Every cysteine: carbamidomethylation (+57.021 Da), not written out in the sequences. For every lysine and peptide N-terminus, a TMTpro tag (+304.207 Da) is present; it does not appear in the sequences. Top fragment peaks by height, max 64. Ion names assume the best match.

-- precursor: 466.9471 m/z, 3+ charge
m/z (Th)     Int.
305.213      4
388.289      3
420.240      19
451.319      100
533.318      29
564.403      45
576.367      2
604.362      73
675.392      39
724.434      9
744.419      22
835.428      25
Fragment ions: 451.319 is y1 | 564.403 is y2 | 724.434 is y3 | 420.240 is b1 | 533.318 is b2 | 604.362 is b3 | 675.392 is b4 | 835.428 is b5 | 576.367 is a3 | 305.213 is cleaved tag
Putative IDs:
#1 DLAACIK	0.99
Modifications: only the fixed ones; Chemical formula: C49[13C]14H109N11[15N]4O17S; Calculated monoisotopic mass: 1397.8198 Da; Intensity explained: 93%; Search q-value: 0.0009; Protein match: Isocitrate dehydrogenase [NADP] cytoplasmic (IDH1, O75874); Position in protein: 375-381; Stretches of unproven order: none

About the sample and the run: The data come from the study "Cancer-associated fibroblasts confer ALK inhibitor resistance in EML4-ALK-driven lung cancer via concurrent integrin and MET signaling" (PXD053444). The biological source of the sample is Homo sapiens. Sample details: run type: fraction series; extract: whole proteome (no phospho-enrichment); tmt channels: vehicle (DMSO) or ALK inhibitor (AL1), monoculture or coculture with fibroblasts, 4 replicates each; fraction: 16. Protease for the digest: trypsin. The instrument in this experiment was Q Exactive.